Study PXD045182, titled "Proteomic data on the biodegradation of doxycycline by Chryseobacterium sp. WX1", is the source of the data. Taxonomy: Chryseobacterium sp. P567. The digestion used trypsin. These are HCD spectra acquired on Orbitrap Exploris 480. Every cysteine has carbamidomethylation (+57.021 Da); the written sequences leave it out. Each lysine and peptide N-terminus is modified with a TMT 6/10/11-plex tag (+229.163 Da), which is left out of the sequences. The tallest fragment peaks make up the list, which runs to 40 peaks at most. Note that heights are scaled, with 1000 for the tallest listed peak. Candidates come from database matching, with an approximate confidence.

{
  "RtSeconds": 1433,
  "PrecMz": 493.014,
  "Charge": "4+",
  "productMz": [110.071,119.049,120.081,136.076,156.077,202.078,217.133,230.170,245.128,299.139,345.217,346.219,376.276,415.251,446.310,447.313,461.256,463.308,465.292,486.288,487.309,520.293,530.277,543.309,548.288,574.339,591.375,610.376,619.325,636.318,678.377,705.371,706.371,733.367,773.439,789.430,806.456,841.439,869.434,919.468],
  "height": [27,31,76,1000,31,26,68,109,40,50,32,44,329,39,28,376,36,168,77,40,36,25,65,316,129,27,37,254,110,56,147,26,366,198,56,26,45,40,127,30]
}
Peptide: SSGSANVSPFTNQSK
Confidence: almost certain, 99%
Alternatives: none
Mods: only the fixed ones; Elemental formula: C78[13C]8H139N21[15N]2O29; Measured neutral mass: 1968.027 Da; Termini: one end was not made by the enzyme; Order not fixed by the main ion series: S1-G3, V7-S8, P9-F10, T11-Q13
What each peak is:
imm. F	120.081
cleaved tag	230.170
y1	376.276
b3	461.256
y2	463.308
a4	520.293
b4-H2O	530.277
b4	548.288
y3-NH3	574.339
b5	619.325
a6	705.371
b6	733.367
y5-NH3	789.430
y5	806.456
b8	919.468